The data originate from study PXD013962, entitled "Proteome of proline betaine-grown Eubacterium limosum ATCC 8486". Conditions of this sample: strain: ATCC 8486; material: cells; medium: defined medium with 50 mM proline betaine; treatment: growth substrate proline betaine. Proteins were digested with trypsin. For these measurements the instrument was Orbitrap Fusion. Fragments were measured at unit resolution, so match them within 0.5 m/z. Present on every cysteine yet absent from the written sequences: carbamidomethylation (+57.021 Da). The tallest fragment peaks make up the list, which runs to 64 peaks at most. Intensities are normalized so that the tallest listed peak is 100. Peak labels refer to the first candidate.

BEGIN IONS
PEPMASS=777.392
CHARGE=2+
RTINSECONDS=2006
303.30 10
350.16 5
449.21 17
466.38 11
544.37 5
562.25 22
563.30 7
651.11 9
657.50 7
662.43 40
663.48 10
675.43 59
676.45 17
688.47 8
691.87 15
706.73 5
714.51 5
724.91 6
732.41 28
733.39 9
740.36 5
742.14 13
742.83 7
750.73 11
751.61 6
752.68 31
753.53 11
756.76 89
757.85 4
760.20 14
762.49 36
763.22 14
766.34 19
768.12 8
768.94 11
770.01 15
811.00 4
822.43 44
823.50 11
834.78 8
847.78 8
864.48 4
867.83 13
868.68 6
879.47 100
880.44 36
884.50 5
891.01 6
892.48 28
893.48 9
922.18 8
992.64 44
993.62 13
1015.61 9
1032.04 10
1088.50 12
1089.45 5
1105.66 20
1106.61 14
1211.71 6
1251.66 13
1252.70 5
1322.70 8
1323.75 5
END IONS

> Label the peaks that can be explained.
303.30 y3; 350.16 b3; 449.21 b4; 466.38 y4; 544.37 b5-H2O; 562.25 b5; 563.30 b5 isotope; 657.50 b6-H2O; 662.43 y6; 663.48 y6 isotope; 675.43 b6; 714.51 b7-H2O; 732.41 b7; 733.39 b7 isotope; 822.43 y7; 823.50 y7 isotope; 864.48 a8; 879.47 y8; 880.44 y8 isotope; 892.48 b8; 893.48 b8 isotope; 992.64 y9; 993.62 y9 isotope; 1088.50 b10; 1089.45 b10 isotope; 1105.66 y10; 1106.61 y10 isotope; 1251.66 b11; 1252.70 b11 isotope; 1322.70 b12; 1323.75 b12 isotope

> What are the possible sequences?
DSFVILGCPVYAGR, probability 0.99

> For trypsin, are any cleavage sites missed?
Count: 0.

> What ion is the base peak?
At m/z 879.47 the ion is y8, which denotes the last 8 residues (GCPVYAGR), charge 1+.